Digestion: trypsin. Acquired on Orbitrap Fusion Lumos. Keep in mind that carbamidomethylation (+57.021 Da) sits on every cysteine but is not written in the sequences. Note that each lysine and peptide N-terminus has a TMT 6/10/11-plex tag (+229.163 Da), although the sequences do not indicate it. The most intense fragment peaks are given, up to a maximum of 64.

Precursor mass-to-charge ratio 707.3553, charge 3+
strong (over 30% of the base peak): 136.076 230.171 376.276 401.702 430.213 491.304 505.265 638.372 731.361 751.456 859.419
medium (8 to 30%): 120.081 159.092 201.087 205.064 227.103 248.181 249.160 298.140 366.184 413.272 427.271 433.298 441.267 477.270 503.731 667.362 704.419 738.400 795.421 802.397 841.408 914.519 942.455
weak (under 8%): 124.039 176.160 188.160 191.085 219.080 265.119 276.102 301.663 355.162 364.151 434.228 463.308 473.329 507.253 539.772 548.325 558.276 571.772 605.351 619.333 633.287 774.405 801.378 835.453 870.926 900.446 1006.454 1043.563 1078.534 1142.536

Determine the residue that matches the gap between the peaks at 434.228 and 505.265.
It works out to 71.037, which fits alanine (A) (residue mass 71.037).

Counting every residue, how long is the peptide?
Peptide length = 15 residues.

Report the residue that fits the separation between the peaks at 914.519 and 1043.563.
The observed gap, 129.044, agrees with the residue mass of glutamate (E), 129.043.

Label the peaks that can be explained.
376.276 y1; 638.372 y3; 859.419 b7; 230.171 tag ion; 505.265 b3; 491.304 y2; 731.361 b5; 136.076 immonium Y; 751.456 y4; 795.421 b7-CH4SO; 914.519 y5; 667.362 b5-CH4SO; 802.397 b6; 441.267 b3-CH4SO; 120.081 immonium F; 227.103 PE internal; 205.064 GM(ox) internal; 738.400 b6-CH4SO; 201.087 EA internal; 841.408 b7-H2O; 477.270 a3; 942.455 b8-CH4SO; 298.140 APE internal; 276.102 AGM(ox) internal; 219.080 M(ox)A internal; 355.162 GAPE internal; 434.228 b2; 1142.536 b10-CH4SO; 1006.454 b8; 1043.563 y6; 191.085 M(ox)A-CO internal; 774.405 a6; 364.151 AEY internal

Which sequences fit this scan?
1) M(ox)GAPEAGM(ox)AEYLFDK, 99%

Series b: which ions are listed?
b2, b3, b5, b6, b7 and b8.

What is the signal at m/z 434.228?
Ion b2 is the peak at m/z 434.228: the first 2 residues (MG), charge 1+.